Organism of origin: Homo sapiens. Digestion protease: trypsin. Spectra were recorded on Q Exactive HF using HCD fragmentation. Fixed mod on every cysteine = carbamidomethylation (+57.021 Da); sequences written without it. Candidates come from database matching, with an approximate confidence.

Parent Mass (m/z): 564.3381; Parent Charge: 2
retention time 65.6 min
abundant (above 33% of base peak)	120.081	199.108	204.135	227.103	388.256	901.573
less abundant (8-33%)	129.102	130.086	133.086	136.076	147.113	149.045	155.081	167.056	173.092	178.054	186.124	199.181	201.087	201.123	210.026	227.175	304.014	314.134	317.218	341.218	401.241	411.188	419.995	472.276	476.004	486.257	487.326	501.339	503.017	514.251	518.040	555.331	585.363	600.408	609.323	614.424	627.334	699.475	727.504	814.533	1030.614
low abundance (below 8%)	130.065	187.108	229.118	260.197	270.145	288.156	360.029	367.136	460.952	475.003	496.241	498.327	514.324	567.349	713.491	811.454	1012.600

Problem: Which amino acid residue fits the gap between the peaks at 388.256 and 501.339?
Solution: Difference 113.083, in line with leucine or isoleucine (L/I) (residue mass 113.084).

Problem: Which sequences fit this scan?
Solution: PESSLLIALGK
Confidence: 99%

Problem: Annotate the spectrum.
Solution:
* 147.11 = y1 +K
* 204.14 = y2 +G
* 317.22 = y3 +L
* 388.26 = y4 +A
* 501.34 = y5 +I
* 614.42 = y6 +L
* 727.50 = y7 +L
* 814.53 = y8 +S
* 901.57 = y9 +S
* 1030.61 = y10 +E
* 227.10 = b2 +PE
* 314.13 = b3 +S
* 514.25 = b5 +SL
* 627.33 = b6 +L
* 811.45 = b8 +IA
* 129.10 = y1-H2O
* 130.09 = y1-NH3
* 186.12 = y2-H2O
* 187.11 = y2-NH3
* 1012.60 = y10-H2O
* 496.24 = b5-H2O
* 609.32 = b6-H2O
* 199.11 = a2
* 486.26 = a5
* 555.33 = precursor-H2O^2
* 199.18 = int. LL-CO
* 201.12 = int. SL
* 227.18 = int. LL
* 270.15 = int. SSL-H2O
* 288.16 = int. SSL
* 401.24 = int. SSLL

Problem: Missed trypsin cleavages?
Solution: Zero.

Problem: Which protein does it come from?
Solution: NACHT, LRR and PYD domains-containing protein 9 (NLRP9, Q7RTR0), residues 267 to 277.